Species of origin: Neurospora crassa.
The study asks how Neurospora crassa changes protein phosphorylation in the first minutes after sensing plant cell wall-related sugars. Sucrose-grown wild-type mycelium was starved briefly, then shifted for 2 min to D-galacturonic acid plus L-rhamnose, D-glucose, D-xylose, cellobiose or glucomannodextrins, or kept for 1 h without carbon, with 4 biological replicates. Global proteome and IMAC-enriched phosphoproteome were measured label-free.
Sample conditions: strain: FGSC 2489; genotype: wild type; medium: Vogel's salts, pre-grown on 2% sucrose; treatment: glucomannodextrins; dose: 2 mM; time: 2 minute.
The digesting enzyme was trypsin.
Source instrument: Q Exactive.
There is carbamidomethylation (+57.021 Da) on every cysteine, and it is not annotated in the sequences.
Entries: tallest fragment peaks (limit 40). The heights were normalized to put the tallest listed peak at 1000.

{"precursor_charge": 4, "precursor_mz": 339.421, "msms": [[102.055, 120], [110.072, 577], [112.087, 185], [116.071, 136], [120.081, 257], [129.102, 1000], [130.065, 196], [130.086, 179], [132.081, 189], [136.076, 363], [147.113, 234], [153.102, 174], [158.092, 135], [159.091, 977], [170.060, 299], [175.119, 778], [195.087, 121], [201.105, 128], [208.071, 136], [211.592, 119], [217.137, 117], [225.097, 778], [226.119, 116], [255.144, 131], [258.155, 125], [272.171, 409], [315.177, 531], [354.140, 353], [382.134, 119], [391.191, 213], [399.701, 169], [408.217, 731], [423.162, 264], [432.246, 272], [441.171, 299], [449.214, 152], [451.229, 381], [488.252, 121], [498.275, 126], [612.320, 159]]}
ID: SHESVWNSRPR (0.99)
Molecular formula: C57H87N21O18
Matched intensity: 58%
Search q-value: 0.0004
Protein match: Small ribosomal subunit protein uS14 (rps-29, Q9C2P2)
Species: Neurospora crassa
Ion assignments: Imm-E at 102.06, Imm-H at 110.07, Imm-R-NH3 at 112.09, y1-NH3 at 158.09, Imm-W at 159.09, y1 at 175.12, b2 at 225.10, y2-NH3 at 255.14, y4 2+ at 258.16, y2 at 272.17, y5 2+ at 315.18, b3 at 354.14, y6-NH3 2+ at 399.70, y6 2+ at 408.22, b4-H2O at 423.16, b4 at 441.17, y4-NH3 at 498.28, y5-NH3 at 612.32